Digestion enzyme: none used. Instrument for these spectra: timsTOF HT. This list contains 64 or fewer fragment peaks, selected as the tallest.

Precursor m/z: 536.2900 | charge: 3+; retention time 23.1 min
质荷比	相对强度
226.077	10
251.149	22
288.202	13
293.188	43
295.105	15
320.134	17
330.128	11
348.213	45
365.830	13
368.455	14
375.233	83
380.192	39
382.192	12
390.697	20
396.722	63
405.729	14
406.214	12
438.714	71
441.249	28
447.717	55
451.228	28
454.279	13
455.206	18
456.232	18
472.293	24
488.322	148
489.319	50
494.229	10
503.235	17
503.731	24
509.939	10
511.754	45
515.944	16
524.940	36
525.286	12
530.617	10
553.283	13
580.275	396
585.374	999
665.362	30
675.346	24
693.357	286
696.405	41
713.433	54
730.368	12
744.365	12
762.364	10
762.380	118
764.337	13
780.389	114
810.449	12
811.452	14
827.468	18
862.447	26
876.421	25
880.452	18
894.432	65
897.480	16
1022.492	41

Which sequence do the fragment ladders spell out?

In neutral form, the 3+ precursor at m/z 536.2900 has a mass of 1605.848 Da.

The y series is read from the C-terminus and starts from water plus a proton (19.018):
y2 288.202: +269.184 = possibly L/I + R
y3 375.233: +87.031 = S
y4 488.322: +113.089 = L/I
y5 585.374: +97.052 = P
y6 713.433: +128.059 = Q
y7 827.468: +114.035 = N
Subtracting the last y ion from MH+: 779.39 = a gap that this step does not resolve

b ions read from the N-terminal end; the starting point is a proton (1.007):
b2 251.149: +250.142 = possibly H + L/I
b3 380.192: +129.043 = E
b4 451.228: +71.036 = A
b5 580.275: +129.047 = E
b6 693.357: +113.082 = L/I
b7 780.389: +87.032 = S
b8 894.432: +114.043 = N
b9 1022.492: +128.060 = Q

Result: <250.142>EAELSNQPLS<269.184>, incomplete where a mass is shown. L is written for L/I.

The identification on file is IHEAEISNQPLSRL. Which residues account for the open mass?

250.142 = IH (calculated 250.143)
269.184 = RL (calculated 269.185)
Its calculated mass is 1605.847 Da, and the precursor gives 1605.848.

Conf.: 99%
Assignments: 251.149: b2, 288.202: y2, 293.188: y5++, 330.128: int. EAE, 348.213: y6-H2O++, 375.233: y3, 380.192: b3, 390.697: b7++, 405.729: y7-NH3++, 438.714: b8-H2O++, 447.717: b8++, 451.228: b4, 454.279: int. PLSR, 488.322: y4, 503.235: b9-NH3++, 511.754: b9++, 530.617: precursor-NH3+++, 580.275: b5, 585.374: y5, 665.362: a6, 675.346: b6-H2O, 693.357: b6, 696.405: y6-NH3, 713.433: y6, 762.380: b7-H2O, 780.389: b7, 810.449: y7-NH3, 827.468: y7, 876.421: b8-H2O, 894.432: b8, 897.480: y8-NH3, 1022.492: b9